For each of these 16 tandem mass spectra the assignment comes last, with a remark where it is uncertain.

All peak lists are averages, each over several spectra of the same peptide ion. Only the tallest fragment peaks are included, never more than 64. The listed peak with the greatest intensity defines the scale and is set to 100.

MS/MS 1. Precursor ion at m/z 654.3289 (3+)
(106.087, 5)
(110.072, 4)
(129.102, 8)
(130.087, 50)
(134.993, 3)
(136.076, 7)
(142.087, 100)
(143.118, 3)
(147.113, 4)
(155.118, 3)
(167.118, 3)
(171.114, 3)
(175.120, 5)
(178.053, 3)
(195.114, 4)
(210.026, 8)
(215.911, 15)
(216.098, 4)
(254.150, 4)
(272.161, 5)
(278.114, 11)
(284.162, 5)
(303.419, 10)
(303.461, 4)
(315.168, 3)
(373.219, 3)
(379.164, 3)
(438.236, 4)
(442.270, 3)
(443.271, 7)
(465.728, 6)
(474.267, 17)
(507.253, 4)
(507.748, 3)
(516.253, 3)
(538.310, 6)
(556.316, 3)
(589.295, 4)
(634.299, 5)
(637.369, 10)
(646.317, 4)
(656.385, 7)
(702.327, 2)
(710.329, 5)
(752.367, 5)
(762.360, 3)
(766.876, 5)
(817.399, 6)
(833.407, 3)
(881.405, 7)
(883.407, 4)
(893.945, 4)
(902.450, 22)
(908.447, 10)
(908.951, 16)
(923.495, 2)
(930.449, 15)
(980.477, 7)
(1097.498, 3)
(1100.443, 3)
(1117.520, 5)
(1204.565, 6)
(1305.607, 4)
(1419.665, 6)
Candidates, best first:
- R(cit)GITINTSHVEYDTPTR, probability 70%
- RGITIN(deam)TSHVEYDTPTR, probability 30%
The doubt is over which residue is modified.
Fragment ions for the first candidate:
y1 175.12
y3 373.22
y4 474.27
y5 589.30
y6 752.37
y7 881.41
y8 980.48
y9 1117.52
y10 1204.57
y11 1305.61
y12 1419.67
y12++ 710.33
y13++ 766.88
y14++ 817.40
y16++ 902.45
b6 656.39
b16++ 893.95
int GIT-H2O 254.15
int GIT 272.16
int ITIN 442.27
imm H 110.07
imm Y 136.08

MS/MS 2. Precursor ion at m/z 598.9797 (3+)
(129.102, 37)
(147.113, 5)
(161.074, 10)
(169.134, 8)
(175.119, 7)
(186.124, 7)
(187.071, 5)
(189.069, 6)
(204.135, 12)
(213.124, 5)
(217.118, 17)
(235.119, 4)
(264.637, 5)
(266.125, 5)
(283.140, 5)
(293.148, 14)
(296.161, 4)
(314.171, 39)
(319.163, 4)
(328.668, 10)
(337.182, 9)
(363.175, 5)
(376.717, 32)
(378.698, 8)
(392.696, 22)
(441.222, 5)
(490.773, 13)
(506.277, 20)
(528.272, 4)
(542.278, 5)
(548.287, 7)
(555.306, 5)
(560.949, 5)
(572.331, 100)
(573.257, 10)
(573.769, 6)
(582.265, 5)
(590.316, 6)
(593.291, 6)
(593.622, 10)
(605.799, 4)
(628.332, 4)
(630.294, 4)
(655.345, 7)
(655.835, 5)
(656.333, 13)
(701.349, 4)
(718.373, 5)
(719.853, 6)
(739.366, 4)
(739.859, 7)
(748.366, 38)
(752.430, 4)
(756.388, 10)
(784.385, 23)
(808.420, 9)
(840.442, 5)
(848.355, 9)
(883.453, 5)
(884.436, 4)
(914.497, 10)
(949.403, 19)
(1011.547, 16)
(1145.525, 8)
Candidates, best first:
- RFSHGAQPPVQSALDGK, probability 99%
Calculated mass: 1793.9173 Da
Fragment ions:
y1 147.11
y2 204.14
y3 319.16
y6 590.32
y7 718.37
y9 914.50
y10 1011.55
y10++ 506.28
b4 528.27
b4++ 264.64
b5++ 293.15
b6++ 328.67
b7 784.39
b7++ 392.70
b8++ 441.22
y1-H2O 129.10
y2-H2O 186.12
y7-NH3 701.35
a7 756.39
int HGA 266.13

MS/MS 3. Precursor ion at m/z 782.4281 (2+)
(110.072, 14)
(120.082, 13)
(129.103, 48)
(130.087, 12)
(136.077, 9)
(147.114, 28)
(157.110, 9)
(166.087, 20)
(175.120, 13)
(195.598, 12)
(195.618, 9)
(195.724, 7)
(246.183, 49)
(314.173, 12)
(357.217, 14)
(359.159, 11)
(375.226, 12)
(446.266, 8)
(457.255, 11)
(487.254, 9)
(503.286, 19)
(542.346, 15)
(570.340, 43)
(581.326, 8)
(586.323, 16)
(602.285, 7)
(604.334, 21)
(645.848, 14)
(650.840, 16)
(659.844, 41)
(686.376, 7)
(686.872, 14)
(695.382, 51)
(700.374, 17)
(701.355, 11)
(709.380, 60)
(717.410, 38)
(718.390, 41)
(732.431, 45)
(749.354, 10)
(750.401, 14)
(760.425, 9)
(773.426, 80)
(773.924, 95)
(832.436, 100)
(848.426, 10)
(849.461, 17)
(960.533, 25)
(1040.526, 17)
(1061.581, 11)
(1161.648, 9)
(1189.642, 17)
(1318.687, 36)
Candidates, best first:
- RSVNIFDKTGAEVK, probability 99%
Calculated mass: 1562.8417 Da
Fragment ions:
y1 147.11
y2 246.18
y3 375.23
y4 446.27
y5 503.29
y6 604.33
y7 732.43
b4 457.26
b5 570.34
b6 717.41
b7 832.44
b8 960.53
b9 1061.58
b11 1189.64
b12 1318.69
b12++ 659.84
b13++ 709.38
y1-H2O 129.10
y1-NH3 130.09
y3-H2O 357.22
y6-H2O 586.32
y13-H2O++ 695.38
b12-H2O++ 650.84
a5 542.35
a11 1161.65
precursor-H2O++ 773.43
precursor-NH3++ 773.92
int TGAE 359.16
imm F 120.08

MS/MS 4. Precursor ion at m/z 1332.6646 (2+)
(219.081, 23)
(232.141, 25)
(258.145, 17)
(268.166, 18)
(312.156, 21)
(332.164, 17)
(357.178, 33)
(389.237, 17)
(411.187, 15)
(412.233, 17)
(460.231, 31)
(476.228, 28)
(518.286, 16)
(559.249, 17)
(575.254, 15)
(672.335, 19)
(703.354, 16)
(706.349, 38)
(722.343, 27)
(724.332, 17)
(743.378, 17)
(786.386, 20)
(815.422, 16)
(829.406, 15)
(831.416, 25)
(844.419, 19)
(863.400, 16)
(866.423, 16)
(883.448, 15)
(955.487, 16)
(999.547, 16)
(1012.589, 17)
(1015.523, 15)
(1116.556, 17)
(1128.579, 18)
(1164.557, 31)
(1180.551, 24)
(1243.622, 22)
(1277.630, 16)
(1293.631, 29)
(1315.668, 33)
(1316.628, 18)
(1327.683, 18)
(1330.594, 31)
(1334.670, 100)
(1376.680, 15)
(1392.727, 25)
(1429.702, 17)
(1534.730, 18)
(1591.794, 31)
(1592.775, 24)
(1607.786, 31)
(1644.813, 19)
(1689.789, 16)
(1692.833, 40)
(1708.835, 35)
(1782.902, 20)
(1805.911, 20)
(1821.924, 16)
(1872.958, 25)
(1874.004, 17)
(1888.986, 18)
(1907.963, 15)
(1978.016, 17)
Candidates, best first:
- SMDVETISTGSLSLDIALGAGGLPM(ox)GR, probability 90%
Calculated mass: 2663.3146 Da
Fragment ions:
y2 232.14
y4 476.23
y7 703.35
y9 831.42
y11 1015.52
y13 1243.62
y20 1888.99
y23++ 1116.56
b2 219.08
b8 863.40
y4-CH4SO 412.23
b19-H2O 1872.96

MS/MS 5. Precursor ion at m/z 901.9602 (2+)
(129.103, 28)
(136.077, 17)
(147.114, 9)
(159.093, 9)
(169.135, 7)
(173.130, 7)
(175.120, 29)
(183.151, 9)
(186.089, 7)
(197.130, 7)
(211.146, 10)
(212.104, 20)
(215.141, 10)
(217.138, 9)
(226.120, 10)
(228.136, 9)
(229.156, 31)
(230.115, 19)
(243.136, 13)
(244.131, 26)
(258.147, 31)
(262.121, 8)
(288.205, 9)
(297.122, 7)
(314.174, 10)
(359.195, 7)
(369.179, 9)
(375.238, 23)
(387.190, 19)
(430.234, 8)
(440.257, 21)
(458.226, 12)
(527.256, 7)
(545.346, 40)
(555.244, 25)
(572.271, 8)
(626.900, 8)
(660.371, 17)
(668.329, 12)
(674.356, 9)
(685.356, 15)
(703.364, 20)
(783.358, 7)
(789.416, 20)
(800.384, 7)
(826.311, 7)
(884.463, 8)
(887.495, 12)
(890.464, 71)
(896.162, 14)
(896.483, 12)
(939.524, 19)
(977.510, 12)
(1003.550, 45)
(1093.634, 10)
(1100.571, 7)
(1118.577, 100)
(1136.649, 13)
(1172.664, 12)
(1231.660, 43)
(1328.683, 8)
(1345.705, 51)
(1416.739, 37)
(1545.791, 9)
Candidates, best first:
- SGLEANLDITEDGISIR, probability 99%
Calculated mass: 1801.9058 Da
Fragment ions:
y1 175.12
y2 288.21
y3 375.24
y5 545.35
y6 660.37
y7 789.42
y8 890.46
y9 1003.55
y10 1118.58
y11 1231.66
y12 1345.71
y13 1416.74
y14 1545.79
b3 258.15
b4 387.19
b5 458.23
b6 572.27
b7 685.36
b8 800.38
y10-H2O 1100.57
y12-NH3 1328.68
b4-H2O 369.18
b6-NH3 555.24
b7-NH3 668.33
b8-NH3 783.36
a4 359.20
a5 430.23
int AN 186.09
int IT-H2O 197.13
int IT 215.14
int NL 228.14
int LE 243.14
int LEA 314.17

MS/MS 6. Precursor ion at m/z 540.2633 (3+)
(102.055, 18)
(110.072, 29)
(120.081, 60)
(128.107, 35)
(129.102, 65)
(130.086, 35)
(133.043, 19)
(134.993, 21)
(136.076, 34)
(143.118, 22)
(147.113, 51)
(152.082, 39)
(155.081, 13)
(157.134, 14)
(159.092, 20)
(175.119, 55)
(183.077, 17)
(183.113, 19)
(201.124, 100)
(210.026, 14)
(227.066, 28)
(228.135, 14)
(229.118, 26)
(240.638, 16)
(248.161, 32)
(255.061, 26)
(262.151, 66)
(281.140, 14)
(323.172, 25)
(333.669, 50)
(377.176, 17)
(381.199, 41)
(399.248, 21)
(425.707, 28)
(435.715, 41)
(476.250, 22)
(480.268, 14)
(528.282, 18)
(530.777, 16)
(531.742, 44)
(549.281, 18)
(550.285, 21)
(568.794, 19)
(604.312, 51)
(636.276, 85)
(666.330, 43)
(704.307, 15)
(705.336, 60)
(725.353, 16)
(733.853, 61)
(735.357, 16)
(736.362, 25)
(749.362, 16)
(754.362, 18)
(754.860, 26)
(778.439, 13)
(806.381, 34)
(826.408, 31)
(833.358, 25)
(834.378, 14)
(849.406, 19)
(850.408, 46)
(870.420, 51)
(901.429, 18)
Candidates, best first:
- RSHVADFGIC(cam)VDSR, probability 99%
Calculated mass: 1617.7682 Da
Fragment ions:
y1 175.12
y2 262.15
y3 377.18
y4 476.25
y5 636.28
y6 749.36
y7 806.38
b3 381.20
b4 480.27
b4++ 240.64
b6 666.33
b6++ 333.67
b8 870.42
b8++ 435.72
imm H 110.07
imm F 120.08
imm C(cam) 133.04

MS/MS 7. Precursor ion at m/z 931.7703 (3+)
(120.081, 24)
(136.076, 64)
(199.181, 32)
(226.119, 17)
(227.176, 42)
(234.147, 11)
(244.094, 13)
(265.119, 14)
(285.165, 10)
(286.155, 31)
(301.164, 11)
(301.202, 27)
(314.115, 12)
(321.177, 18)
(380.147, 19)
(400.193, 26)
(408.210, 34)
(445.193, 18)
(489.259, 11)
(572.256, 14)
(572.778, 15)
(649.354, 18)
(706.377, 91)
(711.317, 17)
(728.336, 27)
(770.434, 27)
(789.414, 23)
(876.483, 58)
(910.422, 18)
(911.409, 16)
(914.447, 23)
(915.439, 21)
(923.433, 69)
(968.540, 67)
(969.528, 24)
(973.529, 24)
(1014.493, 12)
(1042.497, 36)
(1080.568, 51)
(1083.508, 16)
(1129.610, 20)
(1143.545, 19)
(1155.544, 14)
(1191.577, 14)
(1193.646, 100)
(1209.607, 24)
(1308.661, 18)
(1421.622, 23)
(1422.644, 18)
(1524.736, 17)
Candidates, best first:
- RQN(deam)GDGVGGSITYDYEGFGIGGAISSSK, probability 99%
Calculated mass: 2792.2889 Da
Fragment ions:
y2 234.15
y3 321.18
y4 408.21
y7 649.35
y8 706.38
y10 876.48
y12 1080.57
y13 1209.61
b2 285.17
b3 400.19
b5 572.26
b7 728.34
b11 1042.50
b12 1143.55
b14 1421.62
b14++ 711.32
b10-H2O 911.41
a11 1014.49
int QN(deam) 244.09
int TY 265.12
int TYD 380.15
imm F 120.08
imm Y 136.08
b14 isotope 1422.64

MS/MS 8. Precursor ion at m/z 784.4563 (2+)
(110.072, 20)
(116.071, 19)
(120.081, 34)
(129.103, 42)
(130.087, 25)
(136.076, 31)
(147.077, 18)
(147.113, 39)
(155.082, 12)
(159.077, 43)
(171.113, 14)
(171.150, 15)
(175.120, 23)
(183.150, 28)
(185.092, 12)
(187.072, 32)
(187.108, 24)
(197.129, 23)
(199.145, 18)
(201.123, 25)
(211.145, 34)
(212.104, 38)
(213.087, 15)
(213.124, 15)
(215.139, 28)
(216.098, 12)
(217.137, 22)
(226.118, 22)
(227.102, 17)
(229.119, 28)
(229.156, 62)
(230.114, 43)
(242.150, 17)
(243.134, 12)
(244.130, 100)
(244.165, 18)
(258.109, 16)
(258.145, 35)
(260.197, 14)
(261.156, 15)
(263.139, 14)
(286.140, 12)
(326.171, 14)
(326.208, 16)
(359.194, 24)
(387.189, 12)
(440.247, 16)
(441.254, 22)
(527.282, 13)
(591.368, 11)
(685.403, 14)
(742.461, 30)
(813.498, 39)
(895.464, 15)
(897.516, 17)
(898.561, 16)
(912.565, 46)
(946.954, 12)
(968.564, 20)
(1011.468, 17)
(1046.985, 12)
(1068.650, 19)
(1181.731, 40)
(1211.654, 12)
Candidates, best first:
- SAVEPSVIAQVIINK, probability 90%
Calculated mass: 1566.8981 Da
Fragment ions:
y1 147.11
y2 261.16
y11 1181.73
y11++ 591.37
b2 159.08
b3 258.15
b4 387.19
y1-H2O 129.10
y1-NH3 130.09
y2-NH3 244.13
a4 359.19
int VEP 326.17

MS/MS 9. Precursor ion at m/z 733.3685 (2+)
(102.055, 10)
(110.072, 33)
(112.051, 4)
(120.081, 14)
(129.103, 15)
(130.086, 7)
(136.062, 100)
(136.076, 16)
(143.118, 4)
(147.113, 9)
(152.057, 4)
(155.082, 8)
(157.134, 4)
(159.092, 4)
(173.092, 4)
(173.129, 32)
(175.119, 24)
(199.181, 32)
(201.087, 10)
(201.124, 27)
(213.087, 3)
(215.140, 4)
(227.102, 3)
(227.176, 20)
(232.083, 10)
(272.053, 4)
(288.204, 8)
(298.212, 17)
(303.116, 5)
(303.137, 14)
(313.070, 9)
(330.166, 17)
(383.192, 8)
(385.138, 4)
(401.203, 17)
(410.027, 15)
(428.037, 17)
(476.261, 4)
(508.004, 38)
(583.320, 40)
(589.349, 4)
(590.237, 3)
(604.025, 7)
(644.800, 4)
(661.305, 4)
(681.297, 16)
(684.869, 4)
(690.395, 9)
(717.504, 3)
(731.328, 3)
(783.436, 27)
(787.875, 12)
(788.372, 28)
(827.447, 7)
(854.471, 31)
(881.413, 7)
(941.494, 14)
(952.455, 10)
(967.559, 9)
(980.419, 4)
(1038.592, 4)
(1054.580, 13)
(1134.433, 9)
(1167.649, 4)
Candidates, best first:
- SIEALASLPES(ph)LR, probability 98%
Calculated mass: 1464.7225 Da
Fragment ions:
y1 175.12
y2 288.20
y5 681.30
y7 881.41
y8 952.46
b2 201.12
b3 330.17
b4 401.20
y5-H3PO4 583.32
y7-H3PO4 783.44
y8-H3PO4 854.47
y9-H3PO4 967.56
y10-H3PO4 1038.59
y11-H3PO4 1167.65
b4-H2O 383.19
a2 173.13
imm E 102.06

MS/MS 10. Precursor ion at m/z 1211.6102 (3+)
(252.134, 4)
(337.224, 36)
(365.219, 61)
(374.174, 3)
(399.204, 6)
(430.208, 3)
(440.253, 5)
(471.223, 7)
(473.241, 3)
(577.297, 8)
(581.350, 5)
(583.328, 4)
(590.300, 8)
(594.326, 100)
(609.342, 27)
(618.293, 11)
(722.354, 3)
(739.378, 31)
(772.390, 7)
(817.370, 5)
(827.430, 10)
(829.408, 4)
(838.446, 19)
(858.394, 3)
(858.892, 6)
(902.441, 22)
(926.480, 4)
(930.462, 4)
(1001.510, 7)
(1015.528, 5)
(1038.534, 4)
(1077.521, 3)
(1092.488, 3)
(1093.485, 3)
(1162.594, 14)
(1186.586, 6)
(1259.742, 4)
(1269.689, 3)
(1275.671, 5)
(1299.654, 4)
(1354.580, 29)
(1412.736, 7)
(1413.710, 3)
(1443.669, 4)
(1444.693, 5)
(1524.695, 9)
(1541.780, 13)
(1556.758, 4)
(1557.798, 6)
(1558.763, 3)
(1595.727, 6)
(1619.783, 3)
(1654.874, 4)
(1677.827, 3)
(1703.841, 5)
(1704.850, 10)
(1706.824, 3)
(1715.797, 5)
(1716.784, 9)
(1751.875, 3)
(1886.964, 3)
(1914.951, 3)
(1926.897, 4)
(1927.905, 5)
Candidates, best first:
- SLESAAQAAKNDLIEPLFDDTQIFIYPGFQYK, probability 90%
Calculated mass: 3631.8086 Da
Fragment ions:
y6 739.38
y7 902.44
y8 1015.53
y9 1162.59
y10 1275.67
b9 829.41
b12 1186.59
b13 1299.65
b14 1412.74
b15 1541.78
y6-NH3 722.35
int PGFQ 430.21
int PLFD 473.24

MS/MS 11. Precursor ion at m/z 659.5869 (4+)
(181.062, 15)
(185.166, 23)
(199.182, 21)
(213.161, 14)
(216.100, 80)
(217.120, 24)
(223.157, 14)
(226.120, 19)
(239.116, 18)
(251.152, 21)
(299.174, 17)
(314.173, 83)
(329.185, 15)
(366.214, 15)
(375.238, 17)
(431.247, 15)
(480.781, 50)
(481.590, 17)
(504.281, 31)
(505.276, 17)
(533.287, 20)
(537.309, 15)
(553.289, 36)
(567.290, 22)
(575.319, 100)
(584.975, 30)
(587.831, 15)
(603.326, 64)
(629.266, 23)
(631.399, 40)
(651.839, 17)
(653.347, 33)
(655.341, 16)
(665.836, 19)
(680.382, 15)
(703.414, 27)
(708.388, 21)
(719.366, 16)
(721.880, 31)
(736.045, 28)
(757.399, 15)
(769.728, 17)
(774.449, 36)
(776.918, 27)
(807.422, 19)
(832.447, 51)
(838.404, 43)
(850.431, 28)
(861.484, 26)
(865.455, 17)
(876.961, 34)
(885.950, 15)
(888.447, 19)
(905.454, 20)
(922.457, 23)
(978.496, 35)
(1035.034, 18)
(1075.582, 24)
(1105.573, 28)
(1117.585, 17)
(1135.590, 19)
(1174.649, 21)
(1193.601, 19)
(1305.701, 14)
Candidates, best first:
- SQLTHINAAGEAHMVDVSAKAETVR, probability 99%
Calculated mass: 2634.3184 Da
Fragment ions:
y3 375.24
y4 504.28
y5 575.32
y6 703.41
y7 774.45
y8 861.48
y8++ 431.25
y9++ 480.78
y10 1075.58
y11 1174.65
y11++ 587.83
y12 1305.70
y12++ 653.35
y13++ 721.88
y13+++ 481.59
y14++ 757.40
y16++ 850.43
y17++ 885.95
y19++ 978.50
y20++ 1035.03
y21+++ 736.05
y22+++ 769.73
y23+++ 807.42
b2 216.10
b3 329.19
b5 567.29
b6 680.38
b8 865.46
b12 1193.60
b13++ 665.84
b16++ 838.40
b18-H2O++ 922.46
precursor-NH3++++ 655.34
int HI-CO 223.16
int TH 239.12
int HI 251.15
int INA 299.17
int VDV 314.17
y4 isotope 505.28

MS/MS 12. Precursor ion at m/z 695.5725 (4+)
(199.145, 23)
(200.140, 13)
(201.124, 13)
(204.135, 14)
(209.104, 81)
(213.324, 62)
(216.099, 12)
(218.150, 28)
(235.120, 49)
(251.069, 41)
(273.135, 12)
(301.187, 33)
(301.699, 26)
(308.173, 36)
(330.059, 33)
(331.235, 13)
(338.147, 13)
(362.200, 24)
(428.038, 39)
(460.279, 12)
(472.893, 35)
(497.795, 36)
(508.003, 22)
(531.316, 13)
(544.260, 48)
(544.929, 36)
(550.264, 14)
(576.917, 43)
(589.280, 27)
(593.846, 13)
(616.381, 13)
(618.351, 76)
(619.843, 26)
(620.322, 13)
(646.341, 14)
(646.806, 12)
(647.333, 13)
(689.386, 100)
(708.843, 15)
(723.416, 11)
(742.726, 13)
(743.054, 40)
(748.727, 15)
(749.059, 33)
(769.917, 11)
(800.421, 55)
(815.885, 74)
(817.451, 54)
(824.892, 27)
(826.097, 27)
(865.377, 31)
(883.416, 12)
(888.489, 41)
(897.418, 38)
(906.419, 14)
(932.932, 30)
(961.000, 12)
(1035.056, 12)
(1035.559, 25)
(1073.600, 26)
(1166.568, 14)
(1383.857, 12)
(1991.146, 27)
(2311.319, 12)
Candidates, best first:
- RKAEEHIS(ph)SSHGDVDYAQASAELAK, probability 45%
- RKAEEHISS(ph)SHGDVDYAQASAELAK, probability 25%
- RKAEEHISSS(ph)HGDVDYAQASAELAK, probability 15%
The doubt is over which residue is modified.
Fragment ions for the first candidate:
y2 218.15
y3 331.24
y4 460.28
y5 531.32
y6 618.35
y7 689.39
y8 817.45
y9 888.49
y11 1166.57
b15+++ 576.92
y2-H2O 200.14
y2-NH3 201.12
y8-NH3 800.42
b13-H3PO4++ 708.84
b15-H3PO4++ 815.89
b16-H3PO4++ 897.42
b17-H3PO4++ 932.93

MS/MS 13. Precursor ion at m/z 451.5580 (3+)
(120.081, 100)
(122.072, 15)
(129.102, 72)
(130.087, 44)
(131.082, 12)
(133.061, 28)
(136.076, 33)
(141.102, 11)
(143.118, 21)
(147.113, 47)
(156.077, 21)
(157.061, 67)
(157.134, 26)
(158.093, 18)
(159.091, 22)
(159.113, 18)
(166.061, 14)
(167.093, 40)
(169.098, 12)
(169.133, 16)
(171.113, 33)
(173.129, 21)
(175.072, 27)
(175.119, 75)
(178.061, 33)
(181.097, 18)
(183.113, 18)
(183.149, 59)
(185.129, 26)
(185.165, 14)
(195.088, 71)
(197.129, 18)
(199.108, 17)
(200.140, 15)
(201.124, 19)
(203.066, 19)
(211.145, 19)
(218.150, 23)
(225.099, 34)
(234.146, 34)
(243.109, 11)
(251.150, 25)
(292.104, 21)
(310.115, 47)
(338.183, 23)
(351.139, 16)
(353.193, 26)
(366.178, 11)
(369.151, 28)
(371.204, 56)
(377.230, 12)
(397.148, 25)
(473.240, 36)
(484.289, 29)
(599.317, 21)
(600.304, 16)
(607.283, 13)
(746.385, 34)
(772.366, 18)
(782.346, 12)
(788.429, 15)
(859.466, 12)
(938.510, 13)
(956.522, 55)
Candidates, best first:
- SDGHPIFDIHSK, probability 99%
Calculated mass: 1351.6521 Da
Fragment ions:
y1 147.11
y2 234.15
y3 371.20
y4 484.29
y5 599.32
y6 746.39
y7 859.47
y8 956.52
b2 203.07
b4 397.15
b6 607.28
y1-H2O 129.10
y1-NH3 130.09
y3-H2O 353.19
y8-H2O 938.51
a2 175.07
a4 369.15
int DGH 310.12
int IHS 338.18
int DIH 366.18
int PIFD 473.24
imm F 120.08

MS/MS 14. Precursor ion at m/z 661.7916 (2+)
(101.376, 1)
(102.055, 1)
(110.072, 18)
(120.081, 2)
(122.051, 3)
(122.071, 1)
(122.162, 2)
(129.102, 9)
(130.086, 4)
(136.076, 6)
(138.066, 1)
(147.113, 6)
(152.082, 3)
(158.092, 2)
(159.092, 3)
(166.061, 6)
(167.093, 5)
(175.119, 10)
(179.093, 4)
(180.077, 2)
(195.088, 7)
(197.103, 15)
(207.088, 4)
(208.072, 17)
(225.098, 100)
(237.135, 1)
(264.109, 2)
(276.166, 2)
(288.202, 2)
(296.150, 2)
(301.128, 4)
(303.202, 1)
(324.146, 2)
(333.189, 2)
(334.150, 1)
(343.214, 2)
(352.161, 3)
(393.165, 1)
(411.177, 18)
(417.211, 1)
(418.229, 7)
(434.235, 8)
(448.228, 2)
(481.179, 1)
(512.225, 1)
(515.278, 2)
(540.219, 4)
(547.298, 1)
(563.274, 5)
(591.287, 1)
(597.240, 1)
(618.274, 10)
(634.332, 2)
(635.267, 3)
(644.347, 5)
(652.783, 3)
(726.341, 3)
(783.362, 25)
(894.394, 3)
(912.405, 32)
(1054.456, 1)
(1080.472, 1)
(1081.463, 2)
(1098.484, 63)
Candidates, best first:
- SHWEGYETGTR, probability 99%
Calculated mass: 1321.5687 Da
Fragment ions:
y1 175.12
y2 276.17
y3 333.19
y4 434.24
y5 563.27
y6 726.34
y7 783.36
y8 912.41
y9 1098.48
y10++ 618.27
b2 225.10
b3 411.18
b4 540.22
b5 597.24
y1-NH3 158.09
y4-NH3 417.21
y8-H2O 894.39
y9-H2O 1080.47
y9-NH3 1081.46
b2-H2O 207.09
b3-H2O 393.17
a2 197.10
a4 512.23
precursor-H2O++ 652.78
int HW-CO 296.15
int HW 324.15
imm E 102.06
imm H 110.07
imm Y 136.08
imm W 159.09

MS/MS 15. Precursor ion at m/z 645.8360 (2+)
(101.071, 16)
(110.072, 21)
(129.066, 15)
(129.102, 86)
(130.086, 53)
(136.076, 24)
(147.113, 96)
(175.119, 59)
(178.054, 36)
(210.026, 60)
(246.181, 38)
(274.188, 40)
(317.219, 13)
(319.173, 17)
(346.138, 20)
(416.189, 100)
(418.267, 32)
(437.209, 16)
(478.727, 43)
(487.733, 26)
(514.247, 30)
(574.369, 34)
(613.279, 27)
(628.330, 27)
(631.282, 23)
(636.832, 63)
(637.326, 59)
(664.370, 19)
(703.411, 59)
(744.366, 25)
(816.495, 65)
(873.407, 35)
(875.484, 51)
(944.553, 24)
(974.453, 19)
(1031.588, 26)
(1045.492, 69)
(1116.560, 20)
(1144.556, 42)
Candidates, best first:
- RGSN(deam)SQLETAVK, probability 99%
Calculated mass: 1289.6575 Da
Fragment ions:
y1 147.11
y2 246.18
y3 317.22
y4 418.27
y8 875.48
b4 416.19
b6 631.28
b7 744.37
b8 873.41
b8++ 437.21
b9 974.45
b9++ 487.73
b10 1045.49
b11 1144.56
y1-H2O 129.10
y1-NH3 130.09
y11-H2O 1116.56
b9-H2O++ 478.73
b10-H2O++ 514.25
precursor-H2O++ 636.83
precursor-NH3++ 637.33
imm Q 101.07

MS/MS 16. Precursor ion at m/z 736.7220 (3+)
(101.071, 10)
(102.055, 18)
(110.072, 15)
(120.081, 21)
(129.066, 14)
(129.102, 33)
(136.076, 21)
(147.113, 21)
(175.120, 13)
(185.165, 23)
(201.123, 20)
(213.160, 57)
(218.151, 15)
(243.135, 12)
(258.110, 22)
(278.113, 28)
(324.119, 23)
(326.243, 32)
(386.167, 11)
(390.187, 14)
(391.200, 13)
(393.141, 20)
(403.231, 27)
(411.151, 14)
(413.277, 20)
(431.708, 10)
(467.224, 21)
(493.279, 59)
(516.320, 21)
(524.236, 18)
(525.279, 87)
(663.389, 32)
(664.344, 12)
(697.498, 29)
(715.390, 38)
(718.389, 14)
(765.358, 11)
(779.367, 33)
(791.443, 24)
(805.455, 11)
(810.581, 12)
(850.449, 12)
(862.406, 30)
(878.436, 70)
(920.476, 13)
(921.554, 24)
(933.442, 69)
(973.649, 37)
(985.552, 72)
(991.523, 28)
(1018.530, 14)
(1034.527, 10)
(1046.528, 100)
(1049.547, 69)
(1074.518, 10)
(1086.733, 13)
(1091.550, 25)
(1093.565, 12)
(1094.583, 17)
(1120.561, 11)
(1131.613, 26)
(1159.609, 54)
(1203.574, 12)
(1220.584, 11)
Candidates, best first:
- RFSLEGGDALIPM(ox)LKEM(ox)IR, probability 90%
Calculated mass: 2207.1442 Da
Fragment ions:
y1 175.12
y6 805.46
y6++ 403.23
y8 1049.55
y8++ 525.28
b8 862.41
b8++ 431.71
b9 933.44
b9++ 467.22
b10 1046.53
b11 1159.61
y8-CH4SO 985.55
y8-CH4SO++ 493.28
a10 1018.53
a11 1131.61
precursor-CH4SO+++ 715.39
imm E 102.06
imm F 120.08

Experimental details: This sample is of Escherichia coli origin. Ions fragmented via HCD.